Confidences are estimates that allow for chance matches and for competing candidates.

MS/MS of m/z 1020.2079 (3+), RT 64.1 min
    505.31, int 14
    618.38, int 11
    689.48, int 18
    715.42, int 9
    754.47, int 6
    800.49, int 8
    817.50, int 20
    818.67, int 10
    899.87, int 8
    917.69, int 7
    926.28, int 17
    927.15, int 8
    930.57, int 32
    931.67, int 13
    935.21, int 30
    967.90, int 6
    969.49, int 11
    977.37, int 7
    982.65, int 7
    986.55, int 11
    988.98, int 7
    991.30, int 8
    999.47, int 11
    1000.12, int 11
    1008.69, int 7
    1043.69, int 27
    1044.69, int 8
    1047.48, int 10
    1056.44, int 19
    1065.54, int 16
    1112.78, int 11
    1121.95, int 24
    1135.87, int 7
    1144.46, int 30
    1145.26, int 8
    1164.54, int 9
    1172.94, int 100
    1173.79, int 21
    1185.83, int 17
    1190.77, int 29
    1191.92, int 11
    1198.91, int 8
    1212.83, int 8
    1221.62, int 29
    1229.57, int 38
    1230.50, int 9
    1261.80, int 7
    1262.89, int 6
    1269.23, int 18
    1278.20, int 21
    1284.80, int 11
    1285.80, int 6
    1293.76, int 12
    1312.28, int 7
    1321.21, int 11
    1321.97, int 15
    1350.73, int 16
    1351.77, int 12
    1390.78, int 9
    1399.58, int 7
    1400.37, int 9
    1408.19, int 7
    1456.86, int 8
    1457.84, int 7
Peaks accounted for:
| m/z | ion |
|---|---|
| 505.31 | y5+ |
| 618.38 | y6+ +I |
| 689.48 | y7+ +A |
| 817.50 | y8+ +Q |
| 930.57 | y9+ +L |
| 1043.69 | y10+ +L |
| 1190.77 | y11+ +F |
| 1261.80 | y12+ +A |
| 1144.46 | y21++ |
| 1172.94 | y22++ +G |
| 1229.57 | y23++ +I |
| 1350.73 | y25++ +DQ |
| 967.90 | y27+++ +SL |
| 715.42 | b7+ |
| 982.65 | b10+ +GPI |
| 935.21 | b18++ |
| 1008.69 | b19++ +F |
| 1121.95 | b21++ +LL |
| 1185.83 | b22++ +Q |
| 1321.21 | b25++ +AIS |
| 1399.58 | b27++ +GV |
| 1456.86 | b28++ +D |
| 800.49 | y8-NH3+ |
| 754.47 | b8-H2O+ |
| 926.28 | b18-H2O++ |
| 1112.78 | b21-H2O++ |
| 1312.28 | b25-H2O++ |
| 1065.54 | b11-H2O+ or b20++ |
| 1221.62 | b12-H2O+ or b23++ |
| 818.67 | y8+ isotope |
| 931.67 | y9+ isotope |
| 1044.69 | y10+ isotope |
| 1191.92 | y11+ isotope |
| 1262.89 | y12+ isotope |
Candidate peptides: {"ASSLDQIGPITRTVEDNAFLLQAISGVDK": 0.99}
PTMs: none; Formula: C133H220N36O46; Explained intensity: 66%; Cleavages seen: 17 of 28; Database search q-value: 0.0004; Source protein: Glutamyl-tRNA(Gln) amidotransferase subunit A (gatA, O06491); Position in protein: 207-235; Protein's organism: Bacillus subtilis; Order not shown by the fragments: A1-S2, S3-L4, D5-Q6, P9-I10, T11-N17, G26-V27

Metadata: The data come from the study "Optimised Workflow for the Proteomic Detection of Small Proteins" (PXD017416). The sample was obtained from Bacillus subtilis subsp. subtilis str. 168. Cleaved with trypsin. Ion dissociation was performed by CID. MS2 resolution: low (0.5 m/z tolerance).